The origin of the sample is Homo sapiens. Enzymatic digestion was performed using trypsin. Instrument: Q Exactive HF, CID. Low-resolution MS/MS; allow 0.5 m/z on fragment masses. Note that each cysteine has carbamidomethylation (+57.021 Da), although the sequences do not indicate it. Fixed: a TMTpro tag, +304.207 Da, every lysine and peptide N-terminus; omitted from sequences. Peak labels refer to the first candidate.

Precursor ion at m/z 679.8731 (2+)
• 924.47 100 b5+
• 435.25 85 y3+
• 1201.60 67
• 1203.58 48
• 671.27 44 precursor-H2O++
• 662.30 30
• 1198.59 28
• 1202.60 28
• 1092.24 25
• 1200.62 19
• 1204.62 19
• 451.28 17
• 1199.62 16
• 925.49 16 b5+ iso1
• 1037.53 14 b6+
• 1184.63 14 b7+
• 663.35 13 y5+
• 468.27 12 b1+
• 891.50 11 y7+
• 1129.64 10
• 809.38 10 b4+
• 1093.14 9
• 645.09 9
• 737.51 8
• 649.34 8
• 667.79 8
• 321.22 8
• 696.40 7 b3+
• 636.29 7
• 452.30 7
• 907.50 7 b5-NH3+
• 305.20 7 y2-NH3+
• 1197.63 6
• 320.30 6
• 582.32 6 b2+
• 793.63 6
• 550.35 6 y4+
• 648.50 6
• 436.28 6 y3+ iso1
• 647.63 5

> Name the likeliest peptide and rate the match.
YNNLDLFR (confidence 99%)

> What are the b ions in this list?
b1, b2, b3, b4, b5, b6 and b7.